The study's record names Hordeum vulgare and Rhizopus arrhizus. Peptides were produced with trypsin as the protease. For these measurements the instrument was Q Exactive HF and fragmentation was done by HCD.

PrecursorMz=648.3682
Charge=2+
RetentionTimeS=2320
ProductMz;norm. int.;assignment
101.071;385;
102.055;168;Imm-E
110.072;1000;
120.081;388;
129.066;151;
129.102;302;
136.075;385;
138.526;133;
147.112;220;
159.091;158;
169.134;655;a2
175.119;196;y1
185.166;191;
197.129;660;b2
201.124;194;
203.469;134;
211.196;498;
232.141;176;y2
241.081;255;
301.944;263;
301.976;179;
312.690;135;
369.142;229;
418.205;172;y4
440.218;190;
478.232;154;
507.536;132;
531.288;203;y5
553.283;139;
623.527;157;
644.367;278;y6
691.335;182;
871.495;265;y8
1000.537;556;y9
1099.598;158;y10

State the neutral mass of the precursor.
Using (m/z − 1.00728) × 2, the mass is 1294.722 Da.

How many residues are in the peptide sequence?
Its length is 12 residues.

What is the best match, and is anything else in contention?
VPVENIILGEGR, probability 99%

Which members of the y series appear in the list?
y1, y2, y4, y5, y6, y8, y9 and y10.